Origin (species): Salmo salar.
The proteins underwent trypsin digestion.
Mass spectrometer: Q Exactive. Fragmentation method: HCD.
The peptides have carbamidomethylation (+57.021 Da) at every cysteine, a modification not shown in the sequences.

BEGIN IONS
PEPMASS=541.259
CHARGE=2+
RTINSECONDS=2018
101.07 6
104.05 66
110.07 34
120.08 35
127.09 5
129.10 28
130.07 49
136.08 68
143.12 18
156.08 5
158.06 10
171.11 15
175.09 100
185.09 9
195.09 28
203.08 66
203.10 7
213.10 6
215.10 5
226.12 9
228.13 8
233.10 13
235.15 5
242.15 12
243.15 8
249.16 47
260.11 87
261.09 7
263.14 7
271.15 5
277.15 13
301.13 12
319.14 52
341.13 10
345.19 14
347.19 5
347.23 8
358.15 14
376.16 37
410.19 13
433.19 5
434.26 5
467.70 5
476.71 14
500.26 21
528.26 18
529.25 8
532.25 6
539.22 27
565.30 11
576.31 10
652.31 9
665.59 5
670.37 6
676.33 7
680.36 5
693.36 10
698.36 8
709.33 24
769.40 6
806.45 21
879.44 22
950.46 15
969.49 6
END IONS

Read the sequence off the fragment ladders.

The 2+ precursor ion, m/z 541.259, has neutral mass 1080.503 Da.

Series: y; read from: C-terminus; start: water plus a proton (19.018):
y2 319.14: +300.12 = perhaps H + Y, or N + W (order unknown)
y3 376.16: +57.02 = G
y4 539.22: +163.06 = Y
y5 652.31: +113.09 = L/I
y6 709.33: +57.02 = G
y8 879.44: +170.11 = perhaps A + V, or G + L/I (order unknown)
y9 950.46: +71.02 = A
From: last y ion; to: whole peptide (MH+); difference: 131.05 = M

From a start of one proton (1.007), the b ions read from the N-terminal end:
b2 203.08: +202.07 = perhaps A + M, or D + S (order unknown)
b3 260.11: +57.03 = G

b 260.11 plus y 709.33 differs from the neutral mass plus two protons by 113.08 = L/I

So far the sequence reads MAGLGLYG[300.12 Da], with masses in place of the unread parts. L is written for L/I.

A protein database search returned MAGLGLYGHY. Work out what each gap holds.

300.12 Da is HY, whose residues add up to 300.122.
Its calculated mass is 1080.506 Da, and the precursor gives 1080.503.

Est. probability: 0.99
Peak identities:
104.05 immonium M
110.07 immonium H
136.08 immonium Y
143.12 internal GL-CO
171.11 internal GL
175.09 a2
195.09 internal GH
203.08 b2
228.13 internal GLG
242.15 internal AGL
249.16 internal LY-CO
260.11 b3
277.15 internal LY
301.13 y2-H2O
319.14 y2
358.15 y3-H2O
376.16 y3
539.22 y4
652.31 y5
709.33 y6
879.44 y8
950.46 y9